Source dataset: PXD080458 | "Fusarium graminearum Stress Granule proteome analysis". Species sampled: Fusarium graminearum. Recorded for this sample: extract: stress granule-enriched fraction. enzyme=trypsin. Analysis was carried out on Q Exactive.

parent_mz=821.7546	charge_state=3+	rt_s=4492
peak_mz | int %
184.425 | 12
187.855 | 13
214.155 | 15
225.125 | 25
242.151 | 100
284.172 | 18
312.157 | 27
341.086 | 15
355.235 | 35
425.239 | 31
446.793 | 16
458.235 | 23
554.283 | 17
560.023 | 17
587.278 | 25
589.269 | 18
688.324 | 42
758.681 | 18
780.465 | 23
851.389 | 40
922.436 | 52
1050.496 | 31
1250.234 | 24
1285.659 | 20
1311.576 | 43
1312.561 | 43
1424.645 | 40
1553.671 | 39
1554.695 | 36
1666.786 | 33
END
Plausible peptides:
* IQLLESLIELTC(+57.02)QAYTESSHK, probability 0.99
Modified residues: carbamidomethylation on C12 | Formula: C107H175N27O37S | Calculated monoisotopic mass: 2462.2363 Da | Error: +2.3 ppm | Backbone bonds with an ion: 13 of 20 | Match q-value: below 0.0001 | Protein: Tetratricopeptide repeat and J domain-containing co-chaperone DNJ1 (FUG_LOCUS350147, A0A2H3FRV9) | Position in protein: 312-332
Assignments: a2 at 214.155 | b2-17 at 225.125 | b2 at 242.151 | y2 at 284.172 | b3 at 355.235 | y4 at 458.235 | y5 at 587.278 | y6 at 688.324 | y7 at 851.389 | y8 at 922.436 | y9 at 1050.496 | y11 at 1311.576 | y12 at 1424.645 | y13 at 1553.671 | y14 at 1666.786